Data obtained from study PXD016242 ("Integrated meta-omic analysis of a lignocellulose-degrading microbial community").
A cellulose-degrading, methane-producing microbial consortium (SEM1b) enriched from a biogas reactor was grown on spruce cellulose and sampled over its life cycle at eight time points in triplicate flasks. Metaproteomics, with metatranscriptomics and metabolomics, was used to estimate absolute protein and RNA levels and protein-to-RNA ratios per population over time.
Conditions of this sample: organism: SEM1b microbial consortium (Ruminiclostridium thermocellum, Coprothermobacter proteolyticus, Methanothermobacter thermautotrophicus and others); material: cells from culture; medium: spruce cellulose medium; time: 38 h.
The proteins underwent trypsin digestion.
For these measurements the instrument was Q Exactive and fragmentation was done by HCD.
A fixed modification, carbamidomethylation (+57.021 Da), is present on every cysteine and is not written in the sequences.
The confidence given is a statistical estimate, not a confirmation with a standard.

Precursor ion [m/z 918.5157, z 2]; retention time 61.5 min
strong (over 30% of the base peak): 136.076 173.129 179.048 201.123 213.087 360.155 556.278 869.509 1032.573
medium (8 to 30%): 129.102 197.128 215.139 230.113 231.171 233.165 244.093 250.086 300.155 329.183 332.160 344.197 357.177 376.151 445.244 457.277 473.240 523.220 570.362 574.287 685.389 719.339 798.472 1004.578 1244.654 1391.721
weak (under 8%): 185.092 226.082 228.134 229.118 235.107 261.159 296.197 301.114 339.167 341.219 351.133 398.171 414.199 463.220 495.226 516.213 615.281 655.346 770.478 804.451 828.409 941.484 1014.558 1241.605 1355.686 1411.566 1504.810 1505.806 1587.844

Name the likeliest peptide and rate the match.
KTQVLDIAYPDFITVL (confidence 0.99)

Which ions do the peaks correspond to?
Y immonium at 136.076 | y2 at 231.171 | int. DIA at 300.155 | int. TQV at 329.183 | int. AYP at 332.160 | int. QVL at 341.219 | int. PDF at 360.155 | int. YPD at 376.151 | int. IAYP at 445.244 | b4 at 457.277 | int. DIAY at 463.220 | int. PDFI at 473.240 | int. YPDF at 523.220 | b5 at 570.362 | int. PDFIT at 574.287 | b6 at 685.389 | a7 at 770.478 | b7 at 798.472 | y7 at 804.451 | b8 at 869.509 | a9 at 1004.578 | b9-H2O at 1014.558 | b9 at 1032.573 | b11 at 1244.654 | b12 at 1391.721 | b13 at 1504.810 | b13 M+1 at 1505.806 | b14-H2O at 1587.844

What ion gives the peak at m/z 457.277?
What appears at m/z 457.277 is b4, namely the first 4 residues (KTQV), charge 1+.

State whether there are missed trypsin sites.
The peptide has 1, after K1.